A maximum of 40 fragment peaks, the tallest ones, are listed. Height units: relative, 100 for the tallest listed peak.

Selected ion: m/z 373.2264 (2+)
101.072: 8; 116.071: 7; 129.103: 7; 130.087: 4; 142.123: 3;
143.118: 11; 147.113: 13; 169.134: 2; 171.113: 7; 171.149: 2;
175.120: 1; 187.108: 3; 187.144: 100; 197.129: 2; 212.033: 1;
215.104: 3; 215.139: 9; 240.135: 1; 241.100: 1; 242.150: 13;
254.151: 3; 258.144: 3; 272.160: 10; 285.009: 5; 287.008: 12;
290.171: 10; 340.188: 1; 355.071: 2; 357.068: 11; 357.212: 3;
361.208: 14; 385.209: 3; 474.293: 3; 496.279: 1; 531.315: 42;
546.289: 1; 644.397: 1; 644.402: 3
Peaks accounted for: 147.113 [y1], 290.171 [y2], 361.208 [y3], 474.293 [y4], 531.315 [y5], 644.397 [y6], 215.139 [b2], 272.160 [b3], 129.103 [y1-H2O], 130.087 [y1-NH3], 197.129 [b2-H2O], 254.151 [b3-H2O], 187.144 [a2], 143.118 [int LG-CO], 171.113 [int LG], 187.108 [int AE(me)-CO], 215.104 [int AE(me)], 242.150 [int GIA], 385.209 [int GIAE(me)]
ID: TLGIAE(me)K
ID confidence: probable
Lower-ranked matches: nothing close
Calculated monoisotopic mass: 744.4382 Da; Precursor mass error: +0.1 ppm; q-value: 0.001; Protein match: Transition state regulatory protein AbrB (abrB, P08874); Measured neutral mass: 744.438 Da; Residues the ladder does not order: none

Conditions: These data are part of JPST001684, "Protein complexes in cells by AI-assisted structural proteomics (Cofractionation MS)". The sample originates from Bacillus subtilis subsp. subtilis str. 168. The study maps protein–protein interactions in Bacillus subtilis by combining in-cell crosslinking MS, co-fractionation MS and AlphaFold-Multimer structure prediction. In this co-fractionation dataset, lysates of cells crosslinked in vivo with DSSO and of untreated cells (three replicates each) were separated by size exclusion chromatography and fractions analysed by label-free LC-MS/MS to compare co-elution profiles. The sample: strain: 168. Digested with trypsin. MS used: Q Exactive.